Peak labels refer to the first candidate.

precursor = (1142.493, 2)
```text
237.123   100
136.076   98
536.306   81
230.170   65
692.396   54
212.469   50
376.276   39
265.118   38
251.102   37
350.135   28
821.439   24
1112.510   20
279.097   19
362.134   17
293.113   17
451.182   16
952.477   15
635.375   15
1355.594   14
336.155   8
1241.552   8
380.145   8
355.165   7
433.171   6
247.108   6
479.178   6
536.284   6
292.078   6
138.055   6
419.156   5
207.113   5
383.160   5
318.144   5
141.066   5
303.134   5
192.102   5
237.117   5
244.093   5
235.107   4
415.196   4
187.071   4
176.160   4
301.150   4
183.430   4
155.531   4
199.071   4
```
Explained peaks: [(376.276, "y1"), (536.306, "y2"), (635.375, "y3"), (692.396, "y4"), (821.439, "y5"), (952.477, "y6"), (1112.510, "y7"), (1241.552, "y8"), (1355.594, "y9"), (265.118, "b2"), (336.155, "b3"), (451.182, "b4"), (247.108, "b2-H2O"), (318.144, "b3-H2O"), (433.171, "b4-H2O"), (237.123, "a2"), (187.071, "internal AD"), (207.113, "internal YA-CO"), (235.107, "internal YA"), (244.093, "internal NE"), (251.102, "internal DY-CO"), (279.097, "internal DY"), (292.078, "internal C(+57.02)M"), (293.113, "internal YE"), (301.150, "internal SVN"), (350.135, "internal YAD"), (362.134, "internal YES-H2O"), (380.145, "internal YES"), (479.178, "internal ADYE"), (136.076, "immonium Y"), (230.170, "cleaved tag")]
Assignment: TYADYESVNEC(+57.02)MEGVC(+57.02)K(+229.16) [99%]
Elemental formula: C92[13C]4H147N22[15N]O35S3
Theoretical neutral mass: 2282.9697 Da
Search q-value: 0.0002
Source protein: Enhancer of rudimentary homolog (Erh, P84089)
Species: Mus musculus
Precursor neutral mass: 2282.971 Da

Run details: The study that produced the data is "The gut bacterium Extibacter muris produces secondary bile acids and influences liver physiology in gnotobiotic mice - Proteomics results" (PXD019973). Sample from Mus musculus. Experimental condition: material: liver. Proteins were cut into peptides with trypsin. These spectra were measured on Q Exactive HF.